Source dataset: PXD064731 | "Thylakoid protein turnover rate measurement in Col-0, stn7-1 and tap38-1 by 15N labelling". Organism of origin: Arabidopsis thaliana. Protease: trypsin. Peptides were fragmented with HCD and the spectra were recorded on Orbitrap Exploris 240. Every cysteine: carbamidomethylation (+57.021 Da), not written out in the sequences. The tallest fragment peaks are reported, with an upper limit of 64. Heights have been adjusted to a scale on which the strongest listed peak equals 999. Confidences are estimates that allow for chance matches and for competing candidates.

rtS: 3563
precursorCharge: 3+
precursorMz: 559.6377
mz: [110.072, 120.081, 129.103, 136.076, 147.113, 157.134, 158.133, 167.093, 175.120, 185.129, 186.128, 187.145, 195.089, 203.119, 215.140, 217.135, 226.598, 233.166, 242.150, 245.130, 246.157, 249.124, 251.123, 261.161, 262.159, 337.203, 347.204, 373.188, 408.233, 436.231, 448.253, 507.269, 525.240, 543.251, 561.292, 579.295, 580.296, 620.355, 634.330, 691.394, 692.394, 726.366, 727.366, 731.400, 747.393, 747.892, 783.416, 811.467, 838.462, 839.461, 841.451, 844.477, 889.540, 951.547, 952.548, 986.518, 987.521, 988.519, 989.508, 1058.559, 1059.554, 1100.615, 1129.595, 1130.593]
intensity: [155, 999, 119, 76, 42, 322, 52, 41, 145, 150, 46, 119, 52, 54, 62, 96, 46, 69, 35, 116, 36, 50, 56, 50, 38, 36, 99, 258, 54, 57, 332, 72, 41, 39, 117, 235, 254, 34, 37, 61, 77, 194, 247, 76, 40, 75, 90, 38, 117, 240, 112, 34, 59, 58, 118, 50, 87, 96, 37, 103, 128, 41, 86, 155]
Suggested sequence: LAGLGHAAFLFMTTAR [99%]
Elemental formula: C77H121N21O19S
Calculated mass: 1675.8868 Da
Error: +2.6 ppm
Matched intensity: 46%
Backbone bonds with an ion: 11 of 15
Observed mass: 1675.891 Da
Residues whose order the peaks leave open: L1-A2, L4-A7
Peak annotations: 110.07: imm(H), 120.08: imm(F), 157.13: a2, 167.09: GH-28 internal, 175.12: y1, 185.13: b2, 195.09: GH internal, 233.17: FL-28 internal, 242.15: b3, 246.16: y2, 261.16: FL internal, 347.20: y3, 408.23: FLF internal, 448.25: y4, 579.30: y5, 620.36: b7, 691.39: b8, 726.37: y6, 838.46: b9, 951.55: b10, 986.52: y8